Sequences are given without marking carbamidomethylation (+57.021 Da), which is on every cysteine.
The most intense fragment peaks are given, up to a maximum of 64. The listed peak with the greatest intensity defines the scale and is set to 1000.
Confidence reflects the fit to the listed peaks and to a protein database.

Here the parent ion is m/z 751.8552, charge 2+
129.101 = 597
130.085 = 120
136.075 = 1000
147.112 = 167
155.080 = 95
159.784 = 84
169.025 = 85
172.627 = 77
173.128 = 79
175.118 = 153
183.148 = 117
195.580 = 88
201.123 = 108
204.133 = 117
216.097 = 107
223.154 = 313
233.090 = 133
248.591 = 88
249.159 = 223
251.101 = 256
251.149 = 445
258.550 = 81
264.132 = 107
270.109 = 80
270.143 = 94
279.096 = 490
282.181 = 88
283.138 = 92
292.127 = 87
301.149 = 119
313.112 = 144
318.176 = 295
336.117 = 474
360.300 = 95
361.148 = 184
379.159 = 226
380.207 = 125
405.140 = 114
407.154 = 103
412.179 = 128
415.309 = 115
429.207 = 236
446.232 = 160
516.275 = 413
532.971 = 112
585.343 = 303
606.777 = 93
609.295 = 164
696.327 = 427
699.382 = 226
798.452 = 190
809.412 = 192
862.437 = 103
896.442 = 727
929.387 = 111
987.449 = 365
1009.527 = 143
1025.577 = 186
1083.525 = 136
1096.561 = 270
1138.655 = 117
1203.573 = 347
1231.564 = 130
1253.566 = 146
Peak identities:
* 136.08 = immonium Y
* 896.44 = y8
* 129.10 = y1-H2O
* 279.10 = b2
* 336.12 = b3
* 696.33 = y6
* 318.18 = y3
* 1096.56 = y10
* 251.10 = a2
* 429.21 = y4-NH3
* 379.16 = a4
* 809.41 = y7
* 147.11 = y1
* 609.30 = y5
* 446.23 = y4
* 1009.53 = y9
* 130.09 = y1-NH3
* 301.15 = y3-NH3
* 204.13 = y2
* 201.12 = int(SI)
* 264.13 = int(YQ-CO)
* 216.10 = int(GAS)
* 407.15 = b4
* 292.13 = int(YQ)
* 173.13 = int(SI-CO)
Top candidate: YDGASISISYQNGK
Posterior probability: 0.99
Monoisotopic mass: 1501.7049 Da
Mass error: -6.0 ppm
Bonds covered: 12 of 13
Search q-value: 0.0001
Protein's organism: Flavobacterium johnsoniae
Precursor neutral mass: 1501.696 Da

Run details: The sample originates from Flavobacterium johnsoniae UW101. Sample conditions: strain: UW101; material: soluble fraction; extract: SDS-PAGE gel bands, trypsin digest. Protease: trypsin. The data come from Orbitrap Fusion Lumos.